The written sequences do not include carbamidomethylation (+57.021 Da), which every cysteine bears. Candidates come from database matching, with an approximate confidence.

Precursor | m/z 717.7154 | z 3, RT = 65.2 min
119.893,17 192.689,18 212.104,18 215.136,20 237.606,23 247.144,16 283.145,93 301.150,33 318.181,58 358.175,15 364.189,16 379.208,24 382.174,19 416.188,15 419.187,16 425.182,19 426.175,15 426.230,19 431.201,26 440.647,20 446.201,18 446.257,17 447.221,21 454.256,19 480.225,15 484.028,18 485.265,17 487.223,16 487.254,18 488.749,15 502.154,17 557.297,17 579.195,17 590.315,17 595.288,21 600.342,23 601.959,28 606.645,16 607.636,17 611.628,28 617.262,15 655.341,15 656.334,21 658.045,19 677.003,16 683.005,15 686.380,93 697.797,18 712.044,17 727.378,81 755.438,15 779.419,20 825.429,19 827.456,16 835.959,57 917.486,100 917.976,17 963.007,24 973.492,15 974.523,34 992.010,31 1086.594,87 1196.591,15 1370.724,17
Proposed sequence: AVFYNSVNGIIFVHDLTNK
Match probability: 0.99
Mods: none; Chemical formula: C100H151N25O28; Theoretical neutral mass: 2150.1160 Da; Backbone bonds with an ion: 9 of 18; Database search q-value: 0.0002; Taxon: Homo sapiens; Neutral mass: 2150.124 Da; Residues whose order the peaks leave open: A1-F3, S6-V7, N8-G9, F12-V13, D15-K19
Peak identities: 917.486: y(16)++, 1086.594: y(9), 727.378: y(6), 318.181: b(3), 835.959: y(15)++, 301.150: NSV internal, 600.342: y(10)++, 595.288: b(5), 425.182: FYN internal, 487.254: y(8)++, 712.044: parent-NH3+++, 1370.724: y(12), 590.315: y(5), 364.189: y(6)++, 973.492: y(8), 358.175: SVNG internal

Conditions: The biological material was derived from Homo sapiens. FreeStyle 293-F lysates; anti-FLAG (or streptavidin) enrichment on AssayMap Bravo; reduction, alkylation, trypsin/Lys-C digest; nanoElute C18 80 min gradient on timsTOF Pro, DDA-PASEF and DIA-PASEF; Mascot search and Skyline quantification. Sample conditions: strain: FreeStyle 293-F; material: cells; treatment: biotinylated GCGR antagonist; dose: 1 µM; time: 10 min. Proteolysis was carried out with trypsin.